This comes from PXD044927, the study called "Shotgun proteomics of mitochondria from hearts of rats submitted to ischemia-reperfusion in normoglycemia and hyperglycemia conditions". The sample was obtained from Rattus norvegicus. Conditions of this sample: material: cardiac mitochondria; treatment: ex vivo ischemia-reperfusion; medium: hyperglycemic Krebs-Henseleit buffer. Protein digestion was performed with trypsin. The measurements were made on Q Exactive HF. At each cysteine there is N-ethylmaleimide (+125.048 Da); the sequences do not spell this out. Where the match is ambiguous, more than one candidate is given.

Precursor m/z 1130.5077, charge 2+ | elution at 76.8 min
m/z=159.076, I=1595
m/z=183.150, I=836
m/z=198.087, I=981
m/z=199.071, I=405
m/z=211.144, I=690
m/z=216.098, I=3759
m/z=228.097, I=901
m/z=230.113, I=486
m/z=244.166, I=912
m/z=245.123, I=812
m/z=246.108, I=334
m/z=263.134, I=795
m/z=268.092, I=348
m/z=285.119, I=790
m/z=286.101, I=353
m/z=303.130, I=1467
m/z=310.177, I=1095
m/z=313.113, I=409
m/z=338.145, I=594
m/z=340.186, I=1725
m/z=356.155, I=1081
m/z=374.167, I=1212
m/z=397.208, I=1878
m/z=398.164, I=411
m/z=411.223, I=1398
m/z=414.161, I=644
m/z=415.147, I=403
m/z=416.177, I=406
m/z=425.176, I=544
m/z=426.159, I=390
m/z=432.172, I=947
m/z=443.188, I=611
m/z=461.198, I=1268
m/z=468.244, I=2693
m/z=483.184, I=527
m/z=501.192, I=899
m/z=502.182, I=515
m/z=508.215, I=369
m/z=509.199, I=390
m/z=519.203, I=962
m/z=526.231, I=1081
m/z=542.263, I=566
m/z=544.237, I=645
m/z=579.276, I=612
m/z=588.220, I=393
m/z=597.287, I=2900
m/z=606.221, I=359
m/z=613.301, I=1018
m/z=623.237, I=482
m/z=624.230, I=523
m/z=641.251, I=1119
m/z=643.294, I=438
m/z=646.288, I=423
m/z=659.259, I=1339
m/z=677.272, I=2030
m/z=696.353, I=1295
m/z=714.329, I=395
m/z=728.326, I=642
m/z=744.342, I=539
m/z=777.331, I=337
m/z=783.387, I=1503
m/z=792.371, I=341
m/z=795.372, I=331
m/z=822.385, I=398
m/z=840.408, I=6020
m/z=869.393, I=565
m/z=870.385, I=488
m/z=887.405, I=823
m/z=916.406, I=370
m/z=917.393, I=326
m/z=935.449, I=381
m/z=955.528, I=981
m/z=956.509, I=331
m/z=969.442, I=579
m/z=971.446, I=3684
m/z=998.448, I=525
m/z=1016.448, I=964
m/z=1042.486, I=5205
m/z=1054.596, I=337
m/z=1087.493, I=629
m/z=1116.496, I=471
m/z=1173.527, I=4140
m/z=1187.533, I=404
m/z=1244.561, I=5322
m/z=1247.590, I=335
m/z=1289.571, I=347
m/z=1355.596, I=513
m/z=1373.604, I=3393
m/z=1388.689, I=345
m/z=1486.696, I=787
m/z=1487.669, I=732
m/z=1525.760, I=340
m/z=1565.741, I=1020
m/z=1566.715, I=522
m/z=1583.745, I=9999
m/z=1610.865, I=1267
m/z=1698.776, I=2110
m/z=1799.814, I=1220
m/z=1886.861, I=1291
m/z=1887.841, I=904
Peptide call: ASSQSTDPLEAMAMGSVEASYK
Match confidence: 99%
Molecular formula: C93H150N24O37S2
Calculated monoisotopic mass: 2259.0035 Da
Precursor mass error: -1.2 ppm
Matched intensity: 76%
Backbone bonds with an ion: 19 of 21
Neutral mass: 2259.001 Da
Order not shown by the fragments: A1-S2, Y21-K22
Ion assignments:
| m/z | ion |
|---|---|
| 310.18 | y2 |
| 397.21 | y3 |
| 468.24 | y4 |
| 597.29 | y5 |
| 696.35 | y6 |
| 783.39 | y7 |
| 840.41 | y8 |
| 971.45 | y9 |
| 1042.49 | y10 |
| 1173.53 | y11 |
| 1244.56 | y12 |
| 1373.60 | y13 |
| 1486.70 | y14 |
| 1583.75 | y15 |
| 792.37 | y15 2+ |
| 1698.78 | y16 |
| 1799.81 | y17 |
| 1886.86 | y18 |
| 159.08 | b2 |
| 246.11 | b3 |
| 374.17 | b4 |
| 461.20 | b5 |
| 677.27 | b7 |
| 887.41 | b9 |
| 1016.45 | b10 |
| 1087.49 | b11 |
| 1289.57 | b13 |
| 579.28 | y5-H2O |
| 1355.60 | y13-H2O |
| 1565.74 | y15-H2O |
| 1566.72 | y15-NH3 |
| 228.10 | b3-H2O |
| 356.16 | b4-H2O |
| 443.19 | b5-H2O |
| 544.24 | b6-H2O |
| 659.26 | b7-H2O |
| 869.39 | b9-H2O |
| 870.39 | b9-NH3 |
| 998.45 | b10-H2O |
| 183.15 | internal PL-CO |
| 198.09 | internal SQ-H2O |
| 211.14 | internal PL |
| 216.10 | internal SQ |
| 285.12 | internal SSQ-H2O |
| 303.13 | internal SSQ |
| 340.19 | internal PLE |
| 411.22 | internal PLEA |
| 432.17 | internal QSTD |
| 542.26 | internal PLEAM |
| 613.30 | internal PLEAMA |